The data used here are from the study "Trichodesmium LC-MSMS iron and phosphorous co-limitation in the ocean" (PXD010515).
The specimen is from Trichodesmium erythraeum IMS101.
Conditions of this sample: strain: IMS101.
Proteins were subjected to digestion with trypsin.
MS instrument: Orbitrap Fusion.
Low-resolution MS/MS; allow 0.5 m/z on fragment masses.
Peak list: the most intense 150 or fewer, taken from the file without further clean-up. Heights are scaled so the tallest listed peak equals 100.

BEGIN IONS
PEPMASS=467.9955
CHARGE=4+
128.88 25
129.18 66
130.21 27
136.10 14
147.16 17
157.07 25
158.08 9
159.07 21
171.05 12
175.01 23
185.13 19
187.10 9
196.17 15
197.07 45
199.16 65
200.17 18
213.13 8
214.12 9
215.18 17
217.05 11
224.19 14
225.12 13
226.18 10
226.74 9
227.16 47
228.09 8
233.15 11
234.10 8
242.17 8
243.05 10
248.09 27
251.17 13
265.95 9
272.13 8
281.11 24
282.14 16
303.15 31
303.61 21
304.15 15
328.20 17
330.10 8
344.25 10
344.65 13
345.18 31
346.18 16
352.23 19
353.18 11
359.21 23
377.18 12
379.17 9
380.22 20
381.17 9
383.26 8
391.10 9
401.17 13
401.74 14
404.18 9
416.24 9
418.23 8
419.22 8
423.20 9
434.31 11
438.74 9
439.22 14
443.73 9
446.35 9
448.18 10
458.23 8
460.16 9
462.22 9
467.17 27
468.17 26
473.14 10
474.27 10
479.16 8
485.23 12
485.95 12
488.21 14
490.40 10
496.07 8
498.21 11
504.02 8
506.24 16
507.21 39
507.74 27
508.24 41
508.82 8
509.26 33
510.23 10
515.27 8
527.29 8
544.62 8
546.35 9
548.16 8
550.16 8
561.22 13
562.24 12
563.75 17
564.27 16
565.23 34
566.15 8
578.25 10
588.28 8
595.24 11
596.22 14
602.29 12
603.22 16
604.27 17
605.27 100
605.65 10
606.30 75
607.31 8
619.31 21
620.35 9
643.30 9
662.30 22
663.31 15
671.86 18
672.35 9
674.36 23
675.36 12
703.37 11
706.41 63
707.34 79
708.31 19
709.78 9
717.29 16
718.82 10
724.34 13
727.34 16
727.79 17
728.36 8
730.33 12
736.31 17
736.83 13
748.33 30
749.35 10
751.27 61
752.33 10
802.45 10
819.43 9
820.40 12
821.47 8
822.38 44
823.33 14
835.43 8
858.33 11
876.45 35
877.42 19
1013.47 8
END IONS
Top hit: QLGVESELHKELEETK
Confidence: 99%
Mods: none
Precursor error: +0.1 ppm
Bond coverage: 12 of 15
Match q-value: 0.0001
From protein: Chromosome segregation ATPase-like protein (Tery_1496, Q115P1)
Protein's organism: Trichodesmium erythraeum
Stretches of unproven order: Q1-L2, G3-V4, S6-E7
Matched peaks: y_1-H2O 129.18 | y_1 147.16 | b_2 242.17 | y_2 248.09 | y_3 377.18 | y_4 506.24 | y_8^2 507.21 | b_5 527.29 | b_10^2 561.22 | y_9^2 563.75 | y_5 619.31 | y_5 isotope 620.35 | y_11^2 671.86 | y_12^2 736.31 | y_6 748.33 | y_6 isotope 749.35 | y_7 876.45 | y_7 isotope 877.42 | y_8 1013.47